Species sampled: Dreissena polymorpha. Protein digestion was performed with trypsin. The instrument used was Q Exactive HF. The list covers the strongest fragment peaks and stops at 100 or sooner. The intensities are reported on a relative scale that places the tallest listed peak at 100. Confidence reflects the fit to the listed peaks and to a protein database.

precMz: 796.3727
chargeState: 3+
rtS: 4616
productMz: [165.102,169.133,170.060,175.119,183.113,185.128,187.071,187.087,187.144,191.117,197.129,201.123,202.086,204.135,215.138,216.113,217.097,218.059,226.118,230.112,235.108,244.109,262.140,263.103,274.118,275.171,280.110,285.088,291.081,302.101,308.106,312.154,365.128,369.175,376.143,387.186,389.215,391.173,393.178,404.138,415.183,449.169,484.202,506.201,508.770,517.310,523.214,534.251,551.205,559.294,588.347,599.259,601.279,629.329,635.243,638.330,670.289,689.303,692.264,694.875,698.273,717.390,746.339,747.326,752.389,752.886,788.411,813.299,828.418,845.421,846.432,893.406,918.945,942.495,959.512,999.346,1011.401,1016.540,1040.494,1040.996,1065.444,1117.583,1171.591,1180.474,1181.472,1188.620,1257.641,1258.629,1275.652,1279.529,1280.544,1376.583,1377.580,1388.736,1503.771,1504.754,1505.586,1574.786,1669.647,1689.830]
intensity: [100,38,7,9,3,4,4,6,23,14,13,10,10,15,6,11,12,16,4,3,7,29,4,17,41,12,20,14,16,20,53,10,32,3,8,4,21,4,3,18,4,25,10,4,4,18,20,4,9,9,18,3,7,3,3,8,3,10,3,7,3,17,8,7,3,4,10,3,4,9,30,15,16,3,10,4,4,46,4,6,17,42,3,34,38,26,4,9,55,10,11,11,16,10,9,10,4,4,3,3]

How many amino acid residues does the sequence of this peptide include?
Residues: 22.

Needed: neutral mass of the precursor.
2386.096 Da [(m/z − 1.00728) × 3].

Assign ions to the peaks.
204.135 y2+ +GK
275.171 y3+ +A
389.215 y4+ +N
517.310 y5+ +K
588.347 y6+ +A
717.390 y7+ +E
846.432 y8+ +E
959.512 y9+ +L
1016.540 y10+ +G
508.770 y10++
1117.583 y11+ +T
559.294 y11++
1188.620 y12+ +A
1275.652 y13+ +S
638.330 y13++
1388.736 y14+ +L
694.875 y14++
1503.771 y15+ +D
752.389 y15++
1574.786 y16+ +A
1689.830 y17+ +D
845.421 y17++
918.945 y18++ +F
1040.494 y20++ +GW
308.106 b2+ +FC(+57.02)
365.128 b3+ +G
551.205 b4+ +W
698.273 b5+ +F
813.299 b6+ +D
828.418 y8-H2O+
942.495 y9-NH3+
1171.591 y12-NH3+
1257.641 y13-H2O+
1258.629 y13-NH3+
629.329 y13-H2O++
1181.472 b10-H2O+
280.110 a2+
523.214 a4+
183.113 int. LS-H2O
187.071 int. DA
201.123 int. LS
216.113 int. GW-CO
218.059 int. C(+57.02)G
230.112 int. ATG
235.108 int. FD-CO
244.109 int. GW
263.103 int. FD
387.186 int. ADLS
391.173 int. GWF
404.138 int. C(+57.02)GW
415.183 int. DADL
449.169 int. FDAD
506.201 int. GWFD
752.886 y15++ M+1
1040.996 y20++ M+1

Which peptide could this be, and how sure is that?
FC(+57.02)GWFDADLSATGLEEAKNAGK - 0.99
Probably co-isolated: TIPVDGDFFC(+57.02)YTR [z=2] - y1+ 175.119, b2+ 215.138, y4+ 599.259, y8+ 1065.444, y9+ 1180.474, y11+ 1376.583